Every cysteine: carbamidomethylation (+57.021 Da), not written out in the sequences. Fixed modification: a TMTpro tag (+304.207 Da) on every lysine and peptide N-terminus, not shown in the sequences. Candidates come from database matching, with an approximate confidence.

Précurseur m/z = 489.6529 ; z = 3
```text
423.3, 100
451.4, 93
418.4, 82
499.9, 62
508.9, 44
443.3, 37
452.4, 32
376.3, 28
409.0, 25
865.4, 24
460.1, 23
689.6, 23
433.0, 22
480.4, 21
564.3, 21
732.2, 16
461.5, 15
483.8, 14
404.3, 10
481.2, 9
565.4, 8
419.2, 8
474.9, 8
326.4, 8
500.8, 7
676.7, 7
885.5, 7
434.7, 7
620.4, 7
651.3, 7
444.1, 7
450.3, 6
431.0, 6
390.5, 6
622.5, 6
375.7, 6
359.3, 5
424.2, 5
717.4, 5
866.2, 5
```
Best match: LVAEVSLK
Match confidence: 0.99
Close rivals: none
Elemental formula: C55[13C]14H121N11[15N]4O18 | Monoisotopic mass: 1465.9365 Da | Error: +0.2 ppm | Intensity explained: 49% | Cleavages seen: 5 of 7 | Protein's organism: Mus musculus | Stretches of unproven order: V2-E4
Peak annotations:
y(3) 2+: 326.4
b(4) 2+: 359.3
a(1): 390.5
b(5) 2+: 409.0
b(1): 418.4
b(6)-H2O 2+: 443.3
y(1): 451.4
prec-H2O 3+: 483.8
b(7)-H2O 2+: 499.9
b(7) 2+: 508.9
y(2): 564.3
y(2) isotope: 565.4
b(4): 717.4

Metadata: The sample originates from Mus musculus. The sample: material: liver; mixed channels: liver from 8 mouse strains (129S1/SvImJ, A/J, C57BL/6J, CAST/EiJ, NOD/ShiLtJ, NZO/HlLtJ, PWK/PhJ, WSB/EiJ). Peptides were produced with trypsin as the protease. Instrument: Orbitrap Eclipse; fragmentation: CID. Low-resolution MS/MS; allow 0.5 m/z on fragment masses.